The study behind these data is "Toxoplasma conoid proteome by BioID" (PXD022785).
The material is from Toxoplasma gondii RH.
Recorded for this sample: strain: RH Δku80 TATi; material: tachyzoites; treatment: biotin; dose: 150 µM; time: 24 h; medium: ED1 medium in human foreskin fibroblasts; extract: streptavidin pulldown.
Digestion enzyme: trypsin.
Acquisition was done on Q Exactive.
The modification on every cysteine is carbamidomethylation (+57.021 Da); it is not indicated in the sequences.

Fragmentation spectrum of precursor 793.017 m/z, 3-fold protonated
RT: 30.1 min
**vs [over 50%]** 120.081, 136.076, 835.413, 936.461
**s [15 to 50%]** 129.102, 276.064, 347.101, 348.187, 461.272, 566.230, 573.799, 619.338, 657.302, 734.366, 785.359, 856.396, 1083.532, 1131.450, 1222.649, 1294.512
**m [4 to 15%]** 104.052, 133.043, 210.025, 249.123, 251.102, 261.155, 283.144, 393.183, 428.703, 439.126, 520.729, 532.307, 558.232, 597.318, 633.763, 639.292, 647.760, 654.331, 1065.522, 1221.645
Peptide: MTTHSVQACDYFTTDSALSNK 0.99
Mods: only the fixed ones
Elemental formula: C99H153N27O37S2
Theoretical neutral mass: 2376.0362 Da
Intensity explained: 89%
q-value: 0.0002
Taxon: Toxoplasma gondii
Residues the ladder does not order: M1-S5, C9-D10, N20-K21
Labelled peaks: 104.052 is Imm-M, 120.081 is Imm-F, 129.102 is y1-H2O+, 133.043 is Imm-C(cam), 136.076 is Imm-Y, 249.123 is int(FT), 261.155 is y2+, 276.064 is int(CD), 347.101 is int(ACD), 348.187 is y3+, 393.183 is b7++, 428.703 is b8++, 439.126 is int(CDY), 461.272 is y4+, 532.307 is y5+, 558.232 is b5+, 566.230 is b10++, 619.338 is y6+, 639.292 is b6-H2O+, 647.760 is b11++, 657.302 is b6+, 734.366 is y7+, 785.359 is b7+, 835.413 is y8+, 856.396 is b8+, 936.461 is y9+, 1065.522 is y10-H2O+, 1083.532 is y10+, 1131.450 is b10+, 1294.512 is b11+